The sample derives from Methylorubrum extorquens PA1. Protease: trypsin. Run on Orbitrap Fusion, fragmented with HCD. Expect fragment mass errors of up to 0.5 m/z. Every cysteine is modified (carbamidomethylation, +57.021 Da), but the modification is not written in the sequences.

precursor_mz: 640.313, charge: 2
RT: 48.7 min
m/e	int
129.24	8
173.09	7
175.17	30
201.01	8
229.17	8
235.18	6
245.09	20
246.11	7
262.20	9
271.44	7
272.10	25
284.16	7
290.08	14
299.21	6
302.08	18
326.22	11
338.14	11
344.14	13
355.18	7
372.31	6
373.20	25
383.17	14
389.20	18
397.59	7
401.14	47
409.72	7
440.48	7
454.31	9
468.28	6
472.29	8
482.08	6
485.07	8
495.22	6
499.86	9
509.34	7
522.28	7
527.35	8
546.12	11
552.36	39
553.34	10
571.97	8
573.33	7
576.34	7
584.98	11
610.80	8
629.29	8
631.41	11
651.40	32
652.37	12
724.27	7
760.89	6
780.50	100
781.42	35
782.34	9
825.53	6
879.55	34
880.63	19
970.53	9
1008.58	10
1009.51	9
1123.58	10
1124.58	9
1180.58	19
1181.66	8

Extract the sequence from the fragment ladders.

For precursor m/z 640.313 and charge 2+: neutral mass 1278.611 Da.

y series (read from the C-terminus; start 19.018, water plus a proton):
y1 175.17: +156.15 = R
y2 290.08: +114.91 = D
y3 389.20: +99.12 = V
y4 552.36: +163.16 = Y
y5 651.40: +99.04 = V
y6 780.50: +129.10 = E
y7 879.55: +99.05 = V
y8 1008.58: +129.03 = E
y9 1123.58: +115.00 = D
y10 1180.58: +57.00 = G
From: last y ion; to: whole peptide (MH+); difference: 99.04 = V

b ladder, read from the N-terminal end, beginning with a proton (1.007):
b(n) 272.10: +271.09 = possibly D + R (order not shown)
b(n) 401.14: +129.04 = E
b(n) 629.29: +228.15 = possibly D + L/I, or E + V, or M + P, or N + N (order not shown)

Result: VGDEVEVYVDR, 1278.609 Da (calculated).

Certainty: 0.99
Fragment matches: {"129.24": "a(2)", "175.17": "y(1)", "272.10": "b(3)", "290.08": "y(2)", "326.22": "y(5)^2", "372.31": "y(3)-17", "373.20": "a(4)", "383.17": "b(4)-18", "389.20": "y(3)", "401.14": "b(4)", "440.48": "y(7)^2", "472.29": "a(5)", "552.36": "y(4)", "553.34": "y(4)+i", "629.29": "b(6)", "631.41": "parent-18^2", "651.40": "y(5)", "652.37": "y(5)+i", "780.50": "y(6)", "781.42": "y(6)+i", "879.55": "y(7)", "880.63": "y(7)+i", "1008.58": "y(8)", "1123.58": "y(9)", "1180.58": "y(10)", "1181.66": "y(10)+i"}